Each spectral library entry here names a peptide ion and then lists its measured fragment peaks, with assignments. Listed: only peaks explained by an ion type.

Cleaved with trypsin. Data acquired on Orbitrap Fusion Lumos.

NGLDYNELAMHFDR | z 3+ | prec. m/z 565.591
102.054 → 4 immonium E
110.071 → 7 immonium H
120.080 → 7 immonium F
136.076 → 38 immonium Y
144.076 → 21 a2
172.071 → 46 b2
175.119 → 30 y1
226.081 → 7 int(NE-H2O)
244.091 → 23 int(NE)
268.129 → 10 b3-NH3
278.114 → 11 int(YN)
285.156 → 22 b3
287.640 → 12 y4^2+
290.146 → 7 y2
357.175 → 7 int(NEL)
388.678 → 10 y6^2+
393.139 → 9 int(DYN)
437.213 → 33 y3
445.221 → 9 y7^2+
500.735 → 9 y8-H2O^2+
522.183 → 13 int(DYNE)
557.250 → 8 y4-NH3
558.254 → 14 y9-NH3^2+
574.271 → 50 y4
705.312 → 83 y5
705.803 → 19 y11^2+
776.347 → 100 y6
889.433 → 69 y7
1000.470 → 11 y8-H2O
1018.482 → 40 y8
1132.521 → 39 y9
1295.587 → 26 y10
ID confidence: almost certain, 99%

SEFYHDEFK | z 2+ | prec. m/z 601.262
110.071 → 10 immonium H
120.081 → 33 immonium F
129.102 → 100 y1-H2O
130.086 → 10 y1-NH3
136.075 → 7 immonium Y
147.112 → 17 y1
189.087 → 42 a2
217.081 → 48 b2
253.092 → 10 int(HD)
276.171 → 3 y2-H2O
294.181 → 26 y2
301.130 → 4 int(YH)
364.153 → 12 b3
382.133 → 11 int(HDE)
405.211 → 7 y3-H2O
416.156 → 6 int(YHD)
423.222 → 7 y3
448.199 → 4 int(FYH)
529.205 → 7 int(HDEF)
538.249 → 20 y4
545.199 → 8 int(YHDE)
563.223 → 8 int(FYHD)
636.277 → 3 a5
657.298 → 4 y5-H2O
664.269 → 9 b5
675.309 → 58 y5
779.298 → 10 b6
838.368 → 47 y6
880.345 → 3 a7
890.333 → 2 b7-H2O
908.340 → 18 b7
985.438 → 63 y7
1055.402 → 2 b8
1096.475 → 8 y8-H2O
1114.481 → 5 y8
ID confidence: almost certain, 99%